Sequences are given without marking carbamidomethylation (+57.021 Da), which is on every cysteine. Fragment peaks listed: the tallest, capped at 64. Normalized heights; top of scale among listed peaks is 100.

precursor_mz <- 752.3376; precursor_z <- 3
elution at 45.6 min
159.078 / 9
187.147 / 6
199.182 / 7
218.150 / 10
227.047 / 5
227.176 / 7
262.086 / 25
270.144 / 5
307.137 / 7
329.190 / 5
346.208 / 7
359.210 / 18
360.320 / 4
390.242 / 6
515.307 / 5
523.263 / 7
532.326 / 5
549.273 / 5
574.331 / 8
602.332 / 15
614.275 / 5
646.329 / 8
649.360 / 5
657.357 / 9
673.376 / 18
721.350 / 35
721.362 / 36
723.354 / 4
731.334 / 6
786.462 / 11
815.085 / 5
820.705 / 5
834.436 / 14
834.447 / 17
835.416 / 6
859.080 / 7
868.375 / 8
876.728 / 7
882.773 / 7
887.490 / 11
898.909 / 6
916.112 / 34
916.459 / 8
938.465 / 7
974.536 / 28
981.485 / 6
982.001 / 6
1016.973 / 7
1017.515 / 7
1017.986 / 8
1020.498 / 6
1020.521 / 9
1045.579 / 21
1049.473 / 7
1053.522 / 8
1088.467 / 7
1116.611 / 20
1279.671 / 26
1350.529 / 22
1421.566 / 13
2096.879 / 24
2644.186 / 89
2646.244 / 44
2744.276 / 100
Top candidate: SANSVTHEDFM[Oxidation]DAIM[Oxidation]EVQAK (confidence 90%)
Modified residues: oxidation on M11 and oxidation on M15
Chemical formula: C93H147N25O36S2
Theoretical neutral mass: 2253.9882 Da
Bonds covered: 9 of 19
Protein: Tat-binding protein-1 (Rpt5, Q9XZC3)
Location: 403-422
Taxon: Drosophila melanogaster
Measured neutral mass: 2253.991 Da
Order not fixed by the main ion series: S1-A2, N3-V5, T6-F10, M15-V17, A19-K20
Peaks accounted for:
  721.350 y6+
  1350.529 b12+
  834.436 y7+
  1421.566 b13+
  218.150 y2+
  657.357 y6-CH4SO+
  159.078 b2+
  346.208 y3+
  1088.467 b10+
  898.909 y15++
  1020.498 y9+

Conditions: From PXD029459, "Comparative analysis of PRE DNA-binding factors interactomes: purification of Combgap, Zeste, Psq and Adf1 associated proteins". Source organism: Drosophila melanogaster. Sample details: strain: S2 cells; material: nuclear extract; extract: immunoprecipitation eluate. Enzyme: trypsin. Mass spectrometer used: Orbitrap Fusion Lumos.